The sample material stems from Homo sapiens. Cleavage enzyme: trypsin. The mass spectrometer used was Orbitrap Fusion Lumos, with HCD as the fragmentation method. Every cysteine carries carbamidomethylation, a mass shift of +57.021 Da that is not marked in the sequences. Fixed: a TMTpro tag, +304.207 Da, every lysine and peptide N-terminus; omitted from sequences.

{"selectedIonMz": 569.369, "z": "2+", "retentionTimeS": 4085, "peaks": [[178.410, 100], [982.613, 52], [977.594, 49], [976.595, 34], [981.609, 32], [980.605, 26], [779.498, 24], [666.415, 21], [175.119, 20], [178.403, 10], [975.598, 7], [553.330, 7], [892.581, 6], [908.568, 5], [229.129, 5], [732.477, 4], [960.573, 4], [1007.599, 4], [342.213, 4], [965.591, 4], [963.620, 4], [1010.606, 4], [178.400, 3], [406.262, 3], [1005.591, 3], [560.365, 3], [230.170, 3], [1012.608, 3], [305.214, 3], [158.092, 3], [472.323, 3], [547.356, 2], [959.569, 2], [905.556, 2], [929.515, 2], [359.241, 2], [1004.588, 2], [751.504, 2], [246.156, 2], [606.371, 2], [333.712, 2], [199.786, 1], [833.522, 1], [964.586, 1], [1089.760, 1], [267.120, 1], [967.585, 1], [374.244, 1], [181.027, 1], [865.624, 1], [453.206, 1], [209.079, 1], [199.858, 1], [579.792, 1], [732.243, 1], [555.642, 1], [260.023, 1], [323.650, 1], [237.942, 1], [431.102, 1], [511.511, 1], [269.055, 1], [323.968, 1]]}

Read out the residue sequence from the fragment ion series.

The 2+ precursor at m/z 569.369 corresponds to a neutral mass of 1136.723 Da.

Start at 19.018 (water plus a proton) and follow the y series from the C-terminus:
y1 175.119: +156.101 = R
y2 246.156: +71.037 = A
y3 359.241: +113.085 = L/I
y4 472.323: +113.082 = L/I
y6 732.477: +260.154 = a gap consistent with F + L/I
Step from the final y ion to the whole peptide (MH+): 405.25 = T with the terminal +304.21

b-ion ladder, read starting at the N-terminus, from a single proton (1.007):
b1 406.262: +405.255 = T with the terminal +304.21
b2 553.330: +147.068 = F
b3 666.415: +113.085 = L/I
b4 779.498: +113.083 = L/I
b5 892.581: +113.083 = L/I
b6 963.620: +71.039 = A
From the final b ion to the full peptide (MH+, water subtracted): 156.10 = R

This spectrum was matched to TFLLLAR, which has a computed mass of 1136.724 Da. Caveat: nothing in these steps tells L from I.

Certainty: 0.99
Annotated peaks: 779.498 -> b4 | 666.415 -> b3 | 175.119 -> y1 | 553.330 -> b2 | 892.581 -> b5 | 229.129 -> y2-NH3 | 732.477 -> y6 | 342.213 -> y3-NH3 | 963.620 -> b6 | 406.262 -> b1 | 560.365 -> precursor-H2O^2 | 305.214 -> tag ion | 158.092 -> y1-NH3 | 472.323 -> y4 | 359.241 -> y3 | 751.504 -> a4 | 246.156 -> y2 | 374.244 -> internal FLL